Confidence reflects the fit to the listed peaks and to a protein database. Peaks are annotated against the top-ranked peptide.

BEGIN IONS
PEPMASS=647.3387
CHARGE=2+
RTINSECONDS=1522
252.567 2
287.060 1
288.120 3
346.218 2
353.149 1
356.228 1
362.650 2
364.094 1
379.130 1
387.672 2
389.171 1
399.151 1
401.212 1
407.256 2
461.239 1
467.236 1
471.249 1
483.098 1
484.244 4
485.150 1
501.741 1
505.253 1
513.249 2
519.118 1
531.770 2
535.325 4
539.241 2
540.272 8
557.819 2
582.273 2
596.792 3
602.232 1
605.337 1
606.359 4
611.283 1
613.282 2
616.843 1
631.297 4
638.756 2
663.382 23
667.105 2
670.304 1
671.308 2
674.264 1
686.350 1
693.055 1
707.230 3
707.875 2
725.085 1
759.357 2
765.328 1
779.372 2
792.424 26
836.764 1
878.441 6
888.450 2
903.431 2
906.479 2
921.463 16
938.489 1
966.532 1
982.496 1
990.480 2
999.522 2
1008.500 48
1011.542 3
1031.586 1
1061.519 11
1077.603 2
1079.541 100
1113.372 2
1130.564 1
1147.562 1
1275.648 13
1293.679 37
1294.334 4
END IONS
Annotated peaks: 1079.541 = y11, 1008.500 = y10, 792.424 = y8, 663.382 = y7, 921.463 = y9, 1061.519 = y11-H2O, 540.272 = y11^2+, 484.244 = b5-H2O, 535.325 = y5, 606.359 = y6, 631.297 = b6, 288.120 = internal ASE, 759.357 = b8, 990.480 = y10-H2O, 613.282 = b6-H2O, 982.496 = b11-H2O, 670.304 = b7-H2O, 1147.562 = b12, 461.239 = y9^2+
Peptide call: TIASEEGAGALFK
Match confidence: 0.99
Alternative assignments: none found
Chemical formula: C57H92N14O20 | Calculated monoisotopic mass: 1292.6612 Da | Cleavages seen: 8 of 12 | Observed mass: 1292.663 Da | Residues whose order the peaks leave open: T1-I2, G9-F12

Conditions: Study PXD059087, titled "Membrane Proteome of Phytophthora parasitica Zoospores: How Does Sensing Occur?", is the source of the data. Material from Phytophthora nicotianae was analysed. Recorded for this sample: material: zoospore cell body membrane fraction; time: zoospore stage; medium: V8 liquid medium, then 2% water agar for 7 days, zoospores released in water; extract: membrane-enriched (Mem-PER), SDS-PAGE gel band in-gel tryptic digest. The proteins had been digested by trypsin. Data acquired on timsTOF Pro.